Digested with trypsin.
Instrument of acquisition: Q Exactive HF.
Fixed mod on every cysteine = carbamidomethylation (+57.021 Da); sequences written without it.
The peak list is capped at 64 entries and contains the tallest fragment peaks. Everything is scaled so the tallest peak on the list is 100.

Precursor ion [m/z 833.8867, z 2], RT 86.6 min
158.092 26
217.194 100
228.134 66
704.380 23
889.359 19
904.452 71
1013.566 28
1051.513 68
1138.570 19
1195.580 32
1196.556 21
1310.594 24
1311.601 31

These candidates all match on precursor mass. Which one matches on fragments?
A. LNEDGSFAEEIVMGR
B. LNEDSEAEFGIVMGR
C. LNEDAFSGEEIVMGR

A: LNEDGSFAEEIVMGR. The number of matched b and y ions is 7 for A, 3 for B and 4 for C.

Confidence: near certain, 99%
Fragment assignments: 704.380 = y_6, 904.452 = y_8, 1051.513 = y_9, 1138.570 = y_10, 1195.580 = y_11, 1310.594 = y_12, 228.134 = b_2, 158.092 = y_1-NH3, 1311.601 = y_12 iso1